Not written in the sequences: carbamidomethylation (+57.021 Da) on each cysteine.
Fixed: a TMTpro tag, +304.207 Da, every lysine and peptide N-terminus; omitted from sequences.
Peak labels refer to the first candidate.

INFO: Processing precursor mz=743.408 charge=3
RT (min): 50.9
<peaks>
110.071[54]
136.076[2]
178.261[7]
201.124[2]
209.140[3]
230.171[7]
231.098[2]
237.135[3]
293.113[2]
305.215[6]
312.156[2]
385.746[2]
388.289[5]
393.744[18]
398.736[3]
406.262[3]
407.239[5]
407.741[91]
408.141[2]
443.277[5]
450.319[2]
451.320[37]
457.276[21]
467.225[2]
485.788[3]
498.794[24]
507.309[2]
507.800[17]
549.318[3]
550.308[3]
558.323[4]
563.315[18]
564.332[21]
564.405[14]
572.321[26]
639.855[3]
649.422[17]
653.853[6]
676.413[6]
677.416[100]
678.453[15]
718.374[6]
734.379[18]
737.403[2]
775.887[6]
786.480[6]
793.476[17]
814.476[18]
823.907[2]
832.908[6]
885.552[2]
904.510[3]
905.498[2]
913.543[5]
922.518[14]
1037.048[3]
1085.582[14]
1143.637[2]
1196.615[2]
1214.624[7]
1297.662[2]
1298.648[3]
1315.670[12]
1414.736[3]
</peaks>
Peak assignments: y1+ at 451.320 | y2+ at 564.405 | y3+ at 678.453 | y4+ at 793.476 | y5+ at 922.518 | y6+ at 1085.582 | y7+ at 1214.624 | y8+ at 1315.670 | y9+ at 1414.736 | b1+ at 406.262 | b2+ at 507.309 | b3+ at 564.332 | b4+ at 677.416 | b5+ at 814.476 | b5++ at 407.741 | b6+ at 913.543 | b6++ at 457.276 | b7++ at 507.800 | b8+ at 1143.637 | b8++ at 572.321 | b9++ at 653.853 | b10++ at 718.374 | b11++ at 775.887 | b12++ at 832.908 | y5-H2O+ at 904.510 | y5-NH3+ at 905.498 | y7-H2O+ at 1196.615 | y8-H2O+ at 1297.662 | y8-NH3+ at 1298.648 | b5-H2O++ at 398.736 | b7-H2O++ at 498.794 | b8-H2O++ at 563.315 | b12-H2O++ at 823.907 | a4+ at 649.422 | a5+ at 786.480 | a6+ at 885.552 | prec-H2O+++ at 737.403 | int(VT) at 201.124 | int(HV-CO) at 209.140 | int(TE) at 231.098 | int(HV) at 237.135 | int(EY) at 293.113 | int(GLHV) at 407.239 | int(YED) at 408.141 | int(HVTE) at 467.225 | imm. H at 110.071 | imm. Y at 136.076 | cleaved tag at 305.215
What it could be:
* TTGLHVTEYEDNLK (99%)
Formula: C86[13C]14H160N20[15N]4O32 | Calculated monoisotopic mass: 2227.1982 Da | Intensity explained: 88% | Bonds covered: 13 of 13 | Protein match: Electron transfer flavoprotein-ubiquinone oxidoreductase, mitochondrial (Etfdh, Q921G7) | Taxon: Mus musculus

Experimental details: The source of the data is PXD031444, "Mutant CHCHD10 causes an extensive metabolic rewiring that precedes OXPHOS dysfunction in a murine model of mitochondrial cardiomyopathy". Sample origin: Mus musculus. Conditions of this sample: material: heart. The digesting enzyme was trypsin. The instrument was Orbitrap Fusion Lumos, and the fragmentation method was HCD.